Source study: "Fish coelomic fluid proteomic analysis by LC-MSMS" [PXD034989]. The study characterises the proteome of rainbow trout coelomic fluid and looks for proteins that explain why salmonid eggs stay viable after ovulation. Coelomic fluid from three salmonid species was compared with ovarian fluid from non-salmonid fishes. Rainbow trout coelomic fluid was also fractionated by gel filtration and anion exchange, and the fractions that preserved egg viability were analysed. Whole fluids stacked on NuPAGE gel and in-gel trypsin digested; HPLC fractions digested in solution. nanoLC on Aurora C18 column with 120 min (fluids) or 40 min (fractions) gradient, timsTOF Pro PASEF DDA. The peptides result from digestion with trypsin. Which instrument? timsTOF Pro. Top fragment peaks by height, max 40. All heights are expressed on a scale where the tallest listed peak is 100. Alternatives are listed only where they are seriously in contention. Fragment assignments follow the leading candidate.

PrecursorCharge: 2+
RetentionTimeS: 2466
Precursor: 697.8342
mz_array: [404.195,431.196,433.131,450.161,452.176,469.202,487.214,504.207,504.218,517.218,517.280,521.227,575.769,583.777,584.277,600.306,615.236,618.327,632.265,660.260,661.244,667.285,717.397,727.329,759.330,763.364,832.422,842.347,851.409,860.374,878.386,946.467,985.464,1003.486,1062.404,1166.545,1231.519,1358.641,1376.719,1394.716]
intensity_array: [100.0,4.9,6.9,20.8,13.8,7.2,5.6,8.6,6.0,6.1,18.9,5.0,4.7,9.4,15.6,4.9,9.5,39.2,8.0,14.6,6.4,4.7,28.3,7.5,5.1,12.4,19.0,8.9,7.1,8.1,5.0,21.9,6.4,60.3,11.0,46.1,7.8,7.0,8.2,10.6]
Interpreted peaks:
y3 +PC(cam)K	404.195
y4 +L	517.280
y5 +T	618.327
y6 +V	717.397
y7 +D	832.422
y8 +N	946.467
y9 +G	1003.486
y10 +Y	1166.545
y10²⁺	583.777
b8	878.386
y9-H2O	985.464
b4-H2O	431.196
b6-H2O	660.260
b6-NH3	661.244
b7-H2O	759.330
b8-H2O	860.374
b11-NH3	1231.519
int(YGND)	450.161
Shortlist:
  EVYGNDVTLPC(cam)K (99%)
Mods: carbamidomethylation on C11 | Monoisotopic mass: 1393.6548 Da | Precursor error: -0.7 ppm | Share of listed intensity explained: 70% | Backbone bonds with an ion: 8 of 11 | Observed mass: 1393.654 Da | Residues whose order the peaks leave open: E1-V2, P10-K12